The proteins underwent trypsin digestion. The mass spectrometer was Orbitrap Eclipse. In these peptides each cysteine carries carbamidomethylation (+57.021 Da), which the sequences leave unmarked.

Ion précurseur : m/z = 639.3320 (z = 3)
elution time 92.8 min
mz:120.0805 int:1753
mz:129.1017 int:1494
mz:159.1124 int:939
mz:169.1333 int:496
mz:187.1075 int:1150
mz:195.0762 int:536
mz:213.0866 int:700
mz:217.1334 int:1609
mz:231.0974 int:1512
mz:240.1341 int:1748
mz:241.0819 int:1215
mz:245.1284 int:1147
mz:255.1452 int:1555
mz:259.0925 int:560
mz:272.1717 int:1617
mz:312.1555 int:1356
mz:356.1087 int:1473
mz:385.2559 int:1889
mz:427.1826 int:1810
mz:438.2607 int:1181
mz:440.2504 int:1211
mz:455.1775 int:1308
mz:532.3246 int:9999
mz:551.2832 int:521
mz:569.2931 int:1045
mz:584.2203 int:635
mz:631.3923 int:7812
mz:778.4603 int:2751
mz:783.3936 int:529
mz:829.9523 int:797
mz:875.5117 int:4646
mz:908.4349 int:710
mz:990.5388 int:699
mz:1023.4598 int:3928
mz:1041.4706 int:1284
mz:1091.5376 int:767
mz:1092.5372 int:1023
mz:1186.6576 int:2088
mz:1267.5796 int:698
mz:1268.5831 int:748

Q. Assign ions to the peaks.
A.
272.17  y2 +PR
385.26  y3 +L
532.32  y4 +F
631.39  y5 +V
778.46  y6 +F
875.51  y7 +P
438.26  y7++
990.54  y8 +D
1186.66  y10 +PV
259.09  b2 +EE
1041.47  b9
255.15  y2-NH3
241.08  b2-H2O
356.11  b3-H2O
455.18  b4-H2O
584.22  b5-H2O
908.43  b8-H2O
1023.46  b9-H2O
1267.58  b11-H2O
231.10  a2
213.09  int DP
217.13  int PF-CO
245.13  int PF
312.16  int PVD
440.25  int KPVD
120.08  F immonium
1268.58  b11-H2O iso1

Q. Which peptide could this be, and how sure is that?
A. EEDVEKPVDPFVFLPR (99%)

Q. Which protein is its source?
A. MPBQ/MBSQ family SAM-binding methyltransferase profile domain-containing protein (KIW84_061622, A0A9D4W4Q2, Pisum sativum), residues 301 to 316.

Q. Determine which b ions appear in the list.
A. b2 and b9.